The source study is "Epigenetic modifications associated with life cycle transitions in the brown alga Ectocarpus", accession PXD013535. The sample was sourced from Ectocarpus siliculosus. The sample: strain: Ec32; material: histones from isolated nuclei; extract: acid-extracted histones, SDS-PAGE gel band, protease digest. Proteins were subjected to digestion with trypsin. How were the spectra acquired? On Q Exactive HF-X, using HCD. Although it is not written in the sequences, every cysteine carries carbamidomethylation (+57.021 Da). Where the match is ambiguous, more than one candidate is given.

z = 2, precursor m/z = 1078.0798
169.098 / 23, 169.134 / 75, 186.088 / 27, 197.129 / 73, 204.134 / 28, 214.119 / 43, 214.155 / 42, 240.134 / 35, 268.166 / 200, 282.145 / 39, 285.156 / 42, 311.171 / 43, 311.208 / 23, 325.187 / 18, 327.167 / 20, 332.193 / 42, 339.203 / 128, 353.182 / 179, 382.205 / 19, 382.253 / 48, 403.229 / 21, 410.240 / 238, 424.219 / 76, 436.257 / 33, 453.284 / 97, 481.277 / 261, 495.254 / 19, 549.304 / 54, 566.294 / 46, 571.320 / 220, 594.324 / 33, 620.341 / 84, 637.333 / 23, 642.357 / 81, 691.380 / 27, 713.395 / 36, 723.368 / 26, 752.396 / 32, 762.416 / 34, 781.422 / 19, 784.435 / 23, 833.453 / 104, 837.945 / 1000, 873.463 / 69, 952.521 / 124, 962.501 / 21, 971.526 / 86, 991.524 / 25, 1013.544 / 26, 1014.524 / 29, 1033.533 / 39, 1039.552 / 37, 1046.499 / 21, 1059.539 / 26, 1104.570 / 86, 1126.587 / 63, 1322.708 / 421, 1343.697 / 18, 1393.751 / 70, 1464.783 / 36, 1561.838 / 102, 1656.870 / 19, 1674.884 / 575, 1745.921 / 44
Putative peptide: AAAPVAP(+15.99)PAAPVSSPAAAAPAAGAGK (confidence 90%)
Molecular formula: C95H155N27O30; Calculated mass: 2154.1433 Da; Mass error: +0.8 ppm; Share of listed intensity explained: 87%; Bonds covered: 18 of 25; Protein: Uncharacterized protein (Esi_0048_0111, D7G2R0); Species: Ectocarpus siliculosus; Precursor neutral mass: 2154.145 Da; Stretches of unproven order: P11-V12, P15-A16, P20-A21, G23-A24, G25-K26
Labelled peaks:
169.098 → AP internal
169.134 → PV-CO internal
186.088 → GAG internal
197.129 → PV internal
204.134 → y2
214.119 → b3
240.134 → AAP internal
268.166 → APV internal
282.145 → AP(+15.99)P internal
285.156 → AAAA internal
311.171 → b4
327.167 → SPAA internal
332.193 → y4
339.203 → AAPV internal
353.182 → AP(+15.99)PA internal
403.229 → y5
410.240 → b5
436.257 → PAAPV internal
453.284 → a6
481.277 → b6
549.304 → PVAP(+15.99)PA internal
571.320 → y7
594.324 → b7
642.357 → y8
691.380 → b8
713.395 → y9
762.416 → b9
781.422 → y19²⁺
784.435 → y10
833.453 → b10
837.945 → y20²⁺
873.463 → y21²⁺
952.521 → y12
971.526 → y23²⁺
1039.552 → y13
1126.587 → y14
1322.708 → y16
1393.751 → y17
1464.783 → y18
1561.838 → y19
1656.870 → y20-H2O
1674.884 → y20
1745.921 → y21